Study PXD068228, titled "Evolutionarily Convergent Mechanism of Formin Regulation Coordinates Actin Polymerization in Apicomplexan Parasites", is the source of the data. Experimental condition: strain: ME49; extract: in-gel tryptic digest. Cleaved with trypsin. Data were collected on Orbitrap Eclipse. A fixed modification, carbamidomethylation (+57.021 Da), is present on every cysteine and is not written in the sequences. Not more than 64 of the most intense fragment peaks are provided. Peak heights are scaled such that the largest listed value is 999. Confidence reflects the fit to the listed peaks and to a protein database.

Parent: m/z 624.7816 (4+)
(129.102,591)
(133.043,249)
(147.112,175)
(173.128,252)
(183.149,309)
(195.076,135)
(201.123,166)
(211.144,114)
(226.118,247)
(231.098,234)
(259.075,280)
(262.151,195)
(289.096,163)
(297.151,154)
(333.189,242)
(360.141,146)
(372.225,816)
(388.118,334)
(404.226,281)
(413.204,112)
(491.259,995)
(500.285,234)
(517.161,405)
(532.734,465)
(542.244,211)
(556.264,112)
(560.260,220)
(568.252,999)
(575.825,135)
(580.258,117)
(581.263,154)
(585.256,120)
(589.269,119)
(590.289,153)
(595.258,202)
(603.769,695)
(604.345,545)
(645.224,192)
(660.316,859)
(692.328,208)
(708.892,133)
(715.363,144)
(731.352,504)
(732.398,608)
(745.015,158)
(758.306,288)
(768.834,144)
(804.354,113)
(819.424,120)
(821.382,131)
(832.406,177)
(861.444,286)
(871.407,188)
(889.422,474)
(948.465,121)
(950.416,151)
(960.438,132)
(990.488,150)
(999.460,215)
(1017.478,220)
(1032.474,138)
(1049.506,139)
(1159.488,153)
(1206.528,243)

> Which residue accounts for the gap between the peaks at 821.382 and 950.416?
Here the gap is 129.034, a match for glutamate (E) with its residue mass of 129.043.

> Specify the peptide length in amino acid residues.
Residues: 24.

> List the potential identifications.
AHHQFAEENAALCGAGTACGAPQK - 99%

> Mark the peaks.
147.11 is y1, 372.23 is y3, 500.29 is y5, 660.32 is y6, 731.35 is y7, 832.41 is y8, 889.42 is y9, 1017.48 is y11, 589.27 is y12(2+), 692.33 is b6, 821.38 is b7, 950.42 is b8, 532.73 is b9(2+), 568.25 is b10(2+), 1206.53 is b11, 603.77 is b11(2+), 768.83 is b14(2+), 804.35 is b15(2+), 129.10 is y1-H2O, 871.41 is y9-H2O, 999.46 is y11-H2O, 1159.49 is y12-H2O, 580.26 is y12-H2O(2+), 595.26 is b11-NH3(2+), 226.12 is internal PQ, 289.10 is internal CGA, 133.04 is Imm-C(cam)